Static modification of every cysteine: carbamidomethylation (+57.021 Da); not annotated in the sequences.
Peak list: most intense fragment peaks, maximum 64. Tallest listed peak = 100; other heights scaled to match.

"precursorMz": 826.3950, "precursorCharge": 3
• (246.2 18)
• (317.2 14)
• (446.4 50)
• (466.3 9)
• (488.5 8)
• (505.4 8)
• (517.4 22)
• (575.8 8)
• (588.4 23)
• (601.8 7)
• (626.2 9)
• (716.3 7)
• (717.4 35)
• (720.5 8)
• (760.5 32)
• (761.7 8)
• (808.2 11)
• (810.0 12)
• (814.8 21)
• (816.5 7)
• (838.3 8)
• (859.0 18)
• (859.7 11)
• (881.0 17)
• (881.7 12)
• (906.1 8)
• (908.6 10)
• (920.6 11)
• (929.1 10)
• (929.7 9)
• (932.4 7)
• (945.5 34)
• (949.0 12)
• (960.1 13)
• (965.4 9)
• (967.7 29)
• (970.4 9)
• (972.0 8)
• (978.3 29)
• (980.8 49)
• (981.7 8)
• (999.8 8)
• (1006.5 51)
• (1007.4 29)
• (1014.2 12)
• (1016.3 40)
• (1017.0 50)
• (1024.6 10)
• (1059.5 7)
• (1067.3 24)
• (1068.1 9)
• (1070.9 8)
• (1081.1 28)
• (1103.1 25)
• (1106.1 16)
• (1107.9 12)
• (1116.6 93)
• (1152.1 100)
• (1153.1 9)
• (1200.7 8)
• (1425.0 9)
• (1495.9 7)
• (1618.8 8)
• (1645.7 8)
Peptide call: S(ph)ANLPVVM(ox)PAGLTAAEAAEAAEAAR - firm, 99%
Modified residues: phosphorylation on S1 and oxidation on M8
Calculated monoisotopic mass: 2476.1669 Da
Precursor mass error: -1.5 ppm
Backbone bonds with an ion: 10 of 24
Stretches of unproven order: S1-L4, P5-V7, M8-E16
Annotated peaks:
* 246.2 = y2+
* 317.2 = y3+
* 446.4 = y4+
* 517.4 = y5+
* 588.4 = y6+
* 717.4 = y7+
* 859.0 = y18++
* 1006.5 = y21++
* 466.3 = b4+
* 1618.8 = b16+
* 810.0 = b16++
* 881.0 = b18++
* 945.5 = b19++
* 980.8 = b20++
* 1016.3 = b21++
* 1081.1 = b22++
* 1116.6 = b23++
* 1152.1 = b24++
* 949.0 = y20-H2O++
* 932.4 = b20-H3PO4++
* 972.0 = b20-H2O++
* 967.7 = b21-H3PO4++
* 1103.1 = b24-H3PO4++
* 908.6 = y19++ or b8+

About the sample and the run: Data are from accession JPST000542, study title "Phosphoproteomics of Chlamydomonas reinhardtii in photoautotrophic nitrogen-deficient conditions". Experimental condition: organism: Chlamydomonas reinhardtii; material: cells; genotype: wild type; medium: photoautotrophic, nitrogen-deficient, air with 5% CO2. Proteolysis: trypsin. Note that the instrument was LTQ Orbitrap. Fragments were measured at unit resolution, so match them within 0.5 m/z.